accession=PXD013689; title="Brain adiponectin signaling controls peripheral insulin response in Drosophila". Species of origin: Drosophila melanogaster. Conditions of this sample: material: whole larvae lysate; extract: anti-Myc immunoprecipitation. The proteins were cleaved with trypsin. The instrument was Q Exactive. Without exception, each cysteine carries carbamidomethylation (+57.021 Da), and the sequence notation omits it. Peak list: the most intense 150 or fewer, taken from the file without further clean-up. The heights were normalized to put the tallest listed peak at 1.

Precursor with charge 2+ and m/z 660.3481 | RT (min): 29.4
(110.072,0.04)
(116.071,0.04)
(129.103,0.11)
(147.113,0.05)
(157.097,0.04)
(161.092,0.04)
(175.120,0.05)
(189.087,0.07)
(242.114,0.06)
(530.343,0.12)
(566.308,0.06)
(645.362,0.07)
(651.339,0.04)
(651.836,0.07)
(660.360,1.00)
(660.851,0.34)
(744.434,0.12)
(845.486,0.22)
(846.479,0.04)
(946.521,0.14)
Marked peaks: 175.120 (y1 +R), 530.343 (y4 +KVQ), 645.362 (y5 +D), 744.434 (y6 +V), 845.486 (y7 +T), 946.521 (y8 +T), 566.308 (y10(2+) +AN), 189.087 (b2 +ST), 242.114 (b3-18), 161.092 (a2), 651.339 (prec-18(2+)), 651.836 (prec-17(2+))
Interpretation: STANTTVDKVQR
How sure: 0.99
Mods: none; Theoretical neutral mass: 1318.6841 Da; Matched intensity: 39%; Source protein: SAXO downstream of blistered (Sdb, A1Z9M5); Residues: 3494-3505; Order not shown by the fragments: S1-T2, A3-N4, K9-Q11